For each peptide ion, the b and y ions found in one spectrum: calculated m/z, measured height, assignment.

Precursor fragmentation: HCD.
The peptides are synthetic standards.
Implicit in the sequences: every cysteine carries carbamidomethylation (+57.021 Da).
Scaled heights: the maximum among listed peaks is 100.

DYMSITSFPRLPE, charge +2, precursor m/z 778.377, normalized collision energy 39
> 148.060=4.6 y(1)
> 245.113=43.6 y(2)
> 279.098=100.0 b(2)
> 358.197=6.4 y(3)
> 410.138=17.1 b(3)
> 497.170=9.9 b(4)
> 514.298=8.0 y(4)
> 611.351=75.2 y(5)
> 758.420=25.4 y(6)
> 845.452=39.5 y(7)
> 946.499=84.6 y(8)
> 1059.583=21.8 y(9)
> 1146.615=35.7 y(10)
> 1198.556=3.4 b(10)
> 1277.656=6.2 y(11)

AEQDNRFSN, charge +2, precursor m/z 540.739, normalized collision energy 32
> 133.061=82.3 y(1)
> 201.087=46.9 b(2)
> 220.093=25.8 y(2)
> 637.305=59.2 y(5)
> 752.332=66.9 y(6)
> 880.391=100.0 y(7)

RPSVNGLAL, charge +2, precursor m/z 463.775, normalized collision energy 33
> 132.102=47.8 y(1)
> 203.139=39.1 y(2)
> 254.161=2.3 b(2)
> 277.656=4.4 b(5) 2+
> 306.167=15.2 b(6) 2+
> 341.193=1.0 b(3)
> 362.709=3.2 b(7) 2+
> 398.227=1.7 b(8) 2+
> 440.262=4.2 b(4)
> 554.305=4.8 b(5)
> 611.326=100.0 b(6)
> 724.410=76.7 b(7)
> 795.447=43.5 b(8)

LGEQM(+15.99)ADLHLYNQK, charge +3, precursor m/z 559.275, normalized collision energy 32
> 147.113=43.7 y(1)
> 171.113=62.5 b(2)
> 195.111=13.4 y(3) 2+
> 275.171=13.7 y(2)
> 300.155=27.8 b(3)
> 389.214=28.9 y(3)
> 401.714=35.9 y(6) 2+
> 428.214=20.4 b(4)
> 458.256=53.5 y(7) 2+
> 506.232=4.0 b(9) 2+
> 515.769=16.2 y(8) 2+
> 551.288=33.1 y(9) 2+
> 552.278=58.7 y(4)
> 624.806=37.3 y(10) 2+
> 665.362=56.0 y(5)
> 688.835=23.2 y(11) 2+
> 701.327=3.4 b(12) 2+
> 753.356=15.1 y(12) 2+
> 761.313=12.3 b(7)
> 781.867=100.0 y(13) 2+
> 802.421=32.0 y(6)
> 915.505=18.4 y(7)
> 1011.456=8.4 b(9)
> 1030.532=16.9 y(8)
> 1101.569=19.2 y(9)
> 1248.604=8.2 y(10)

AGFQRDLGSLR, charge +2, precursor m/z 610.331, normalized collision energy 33
> 129.066=3.6 b(2)
> 175.119=74.7 y(1)
> 276.134=17.0 b(3)
> 288.203=6.7 y(2)
> 375.235=5.6 y(3)
> 408.738=4.1 y(7) 2+
> 432.257=29.4 y(4)
> 472.767=6.2 y(8) 2+
> 545.341=100.0 y(5)
> 546.301=30.2 y(9) 2+
> 560.294=9.9 b(5)
> 574.812=4.2 y(10) 2+
> 660.367=38.5 y(6)
> 675.321=78.2 b(6)
> 788.405=10.0 b(7)
> 845.426=11.8 b(8)
> 932.458=34.7 b(9)
> 1045.542=25.5 b(10)

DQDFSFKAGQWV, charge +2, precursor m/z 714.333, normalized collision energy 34
> 118.086=9.7 y(1)
> 244.093=96.7 b(2)
> 304.166=42.5 y(2)
> 359.120=100.0 b(3)
> 432.224=2.0 y(3)
> 489.246=1.3 y(4)
> 506.188=6.6 b(4)
> 560.283=4.5 y(5)
> 593.220=6.0 b(5)
> 655.794=2.4 b(11) 2+
> 688.378=26.6 y(6)
> 740.289=2.3 b(6)
> 835.446=19.3 y(7)
> 922.478=31.0 y(8)
> 939.421=5.2 b(8)
> 996.442=3.8 b(9)
> 1069.547=11.8 y(9)
> 1124.501=13.4 b(10)
> 1184.573=15.1 y(10)

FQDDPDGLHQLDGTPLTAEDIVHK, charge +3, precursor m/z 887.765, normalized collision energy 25
> 147.113=7.1 y(1)
> 276.134=62.3 b(2)
> 284.172=20.2 y(2)
> 383.240=6.9 y(3)
> 391.161=15.1 b(3)
> 456.743=4.6 y(8) 2+
> 496.324=7.3 y(4)
> 506.188=39.1 b(4)
> 561.811=100.0 y(10) 2+
> 577.249=3.5 b(10) 2+
> 611.351=4.6 y(5)
> 612.335=5.9 y(11) 2+
> 633.791=6.4 b(11) 2+
> 691.305=13.0 b(12) 2+
> 719.815=7.5 b(13) 2+
> 740.394=16.0 y(6)
> 770.339=26.8 b(14) 2+
> 811.431=32.5 y(7)
> 875.408=6.1 b(16) 2+
> 912.479=45.0 y(8)
> 972.513=14.4 y(18) 2+
> 1025.563=10.4 y(9)
> 1078.553=49.2 y(20) 2+
> 1083.485=4.9 b(20) 2+
> 1122.615=75.3 y(10)
> 1153.491=5.6 b(10)
> 1193.580=58.2 y(22) 2+
> 1223.663=7.5 y(11)
> 1280.684=10.2 y(12)
> 1381.602=5.1 b(12)
> 1395.711=9.0 y(13)
> 1539.671=25.0 b(14)

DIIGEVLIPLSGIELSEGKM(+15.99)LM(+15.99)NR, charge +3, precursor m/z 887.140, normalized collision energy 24
> 175.119=0.7 y(1)
> 229.118=29.5 b(2)
> 289.162=0.5 y(2)
> 342.202=15.3 b(3)
> 399.224=14.0 b(4)
> 441.220=0.6 y(7) 2+
> 528.266=16.3 b(5)
> 549.281=0.4 y(4)
> 627.335=19.7 b(6)
> 696.317=0.5 y(5)
> 740.419=19.0 b(7)
> 755.374=1.8 y(13) 2+
> 798.890=2.1 y(14) 2+
> 853.503=7.7 b(8)
> 855.432=0.9 y(15) 2+
> 881.433=3.1 y(7)
> 903.958=100.0 y(16) 2+
> 960.500=41.8 y(17) 2+
> 1010.476=0.7 y(8)
> 1017.042=45.6 y(18) 2+
> 1066.576=23.0 y(19) 2+
> 1097.508=1.1 y(9)
> 1131.098=6.9 y(20) 2+
> 1159.608=28.0 y(21) 2+
> 1210.592=0.6 y(10)
> 1216.150=3.8 y(22) 2+
> 1339.634=0.9 y(11)
> 1806.909=1.4 y(16)

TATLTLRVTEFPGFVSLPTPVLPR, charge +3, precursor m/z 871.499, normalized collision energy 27
> 390.242=5.9 y(7) 2+
> 543.811=4.2 b(10) 2+
> 581.377=8.9 y(5)
> 617.346=3.7 b(11) 2+
> 682.425=3.9 y(6)
> 690.406=7.6 y(13) 2+
> 694.383=7.8 b(13) 2+
> 767.917=12.3 b(14) 2+
> 779.477=100.0 y(7)
> 817.451=7.4 b(15) 2+
> 892.561=5.1 y(8)
> 979.594=18.3 y(9)
> 1086.615=14.8 b(10)
> 1233.684=33.1 b(11)
> 1387.758=6.8 b(13)
> 1834.011=3.9 b(17)

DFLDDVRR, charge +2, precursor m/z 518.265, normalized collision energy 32
> 175.119=26.8 y(1)
> 263.103=24.2 b(2)
> 273.161=37.6 y(4) 2+
> 330.675=4.8 y(5) 2+
> 331.220=1.5 y(2)
> 376.187=4.7 b(3)
> 387.217=11.5 y(6) 2+
> 430.288=9.7 y(3)
> 460.751=100.0 y(7) 2+
> 491.214=2.1 b(4)
> 545.315=5.3 y(4)
> 606.241=2.0 b(5)
> 660.342=6.7 y(5)
> 773.426=4.3 y(6)
> 861.410=7.8 b(7)

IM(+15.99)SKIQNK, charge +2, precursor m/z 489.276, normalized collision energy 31
> 147.113=100.0 y(1)
> 261.127=92.4 b(2)
> 261.156=11.1 y(2)
> 432.734=62.1 y(7) 2+
> 864.461=66.9 y(7)

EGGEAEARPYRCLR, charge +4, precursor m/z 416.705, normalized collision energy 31
> 175.119=30.9 y(1)
> 187.071=13.5 b(2)
> 244.093=2.5 b(3)
> 288.203=3.0 y(2)
> 364.535=45.7 y(8) 3+
> 407.549=19.2 y(9) 3+
> 431.228=100.0 y(10) 3+
> 432.729=13.7 y(6) 2+
> 448.234=3.5 y(3)
> 474.242=27.1 y(11) 3+
> 493.249=62.3 y(12) 3+
> 512.256=44.7 y(13) 3+
> 546.298=4.8 y(8) 2+
> 610.819=1.9 y(9) 2+
> 646.338=3.8 y(10) 2+